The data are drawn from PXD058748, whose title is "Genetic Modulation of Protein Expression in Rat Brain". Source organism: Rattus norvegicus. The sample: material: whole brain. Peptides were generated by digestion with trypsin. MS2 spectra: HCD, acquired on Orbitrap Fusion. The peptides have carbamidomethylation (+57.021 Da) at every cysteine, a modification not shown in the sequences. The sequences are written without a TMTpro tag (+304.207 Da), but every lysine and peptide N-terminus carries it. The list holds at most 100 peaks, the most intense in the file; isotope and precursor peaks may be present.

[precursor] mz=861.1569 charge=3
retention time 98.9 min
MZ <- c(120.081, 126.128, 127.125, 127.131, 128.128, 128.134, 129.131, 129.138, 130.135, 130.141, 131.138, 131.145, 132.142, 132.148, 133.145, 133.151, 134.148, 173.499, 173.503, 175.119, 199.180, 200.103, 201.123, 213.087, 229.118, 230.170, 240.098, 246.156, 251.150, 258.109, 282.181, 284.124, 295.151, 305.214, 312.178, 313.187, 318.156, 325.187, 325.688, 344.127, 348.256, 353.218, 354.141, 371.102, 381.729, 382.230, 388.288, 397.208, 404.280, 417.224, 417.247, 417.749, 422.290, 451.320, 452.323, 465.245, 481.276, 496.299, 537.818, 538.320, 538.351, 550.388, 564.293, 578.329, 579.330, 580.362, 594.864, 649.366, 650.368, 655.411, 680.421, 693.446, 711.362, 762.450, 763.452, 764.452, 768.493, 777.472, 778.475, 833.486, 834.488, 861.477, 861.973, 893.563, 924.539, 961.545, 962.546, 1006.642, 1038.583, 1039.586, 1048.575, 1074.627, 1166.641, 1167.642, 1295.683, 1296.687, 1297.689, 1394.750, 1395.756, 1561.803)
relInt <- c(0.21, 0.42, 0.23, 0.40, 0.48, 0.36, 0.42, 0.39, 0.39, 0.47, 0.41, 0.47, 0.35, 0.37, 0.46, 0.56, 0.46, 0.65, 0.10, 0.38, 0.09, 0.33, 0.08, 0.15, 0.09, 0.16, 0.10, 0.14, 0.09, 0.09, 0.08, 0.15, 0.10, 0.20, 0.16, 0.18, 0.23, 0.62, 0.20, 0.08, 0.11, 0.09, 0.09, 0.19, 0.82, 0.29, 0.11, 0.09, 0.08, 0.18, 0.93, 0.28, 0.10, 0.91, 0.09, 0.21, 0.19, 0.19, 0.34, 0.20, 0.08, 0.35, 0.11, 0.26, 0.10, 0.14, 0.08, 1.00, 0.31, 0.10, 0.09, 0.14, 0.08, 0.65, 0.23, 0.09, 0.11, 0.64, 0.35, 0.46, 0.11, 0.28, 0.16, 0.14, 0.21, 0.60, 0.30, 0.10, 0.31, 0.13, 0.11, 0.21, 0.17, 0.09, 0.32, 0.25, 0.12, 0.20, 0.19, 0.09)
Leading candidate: CIALAQLLVEQNFPAIAIHR, 99%
Modifications: only the fixed ones
Formula: C111[13C]7H194N30[15N]2O30S
Monoisotopic mass: 2580.4535 Da
Precursor mass error: -1.8 ppm
Explained intensity: 60%
Neutral mass: 2580.449 Da
Peak labels: 120.081 imm F | 126.128 reporter | 127.125 reporter | 127.131 reporter | 128.128 reporter | 128.134 reporter | 129.131 reporter | 129.138 reporter | 130.135 reporter | 130.141 reporter | 131.138 reporter | 131.145 reporter | 132.142 reporter | 132.148 reporter | 133.145 reporter | 133.151 reporter | 134.148 reporter | 175.119 y1 | 282.181 PAI internal | 295.151 y2-NH3 | 305.214 whole tag | 312.178 y2 | 313.187 LAQ internal | 353.218 PAIA internal | 465.245 b1 | 496.299 y4 | 578.329 b2 | 579.330 b2 iso1 | 649.366 b3 | 650.368 b3 iso1 | 680.421 y6 | 762.450 b4 | 763.452 b4 iso1 | 764.452 b4 iso2 | 777.472 y7 | 778.475 y7 iso1 | 833.486 b5 | 834.488 b5 iso1 | 924.539 y8 | 961.545 b6 | 962.546 b6 iso1 | 1038.583 y9 | 1039.586 y9 iso1 | 1074.627 b7 | 1166.641 y10 | 1167.642 y10 iso1 | 1295.683 y11 | 1296.687 y11 iso1 | 1297.689 y11 iso2 | 1394.750 y12 | 1395.756 y12 iso1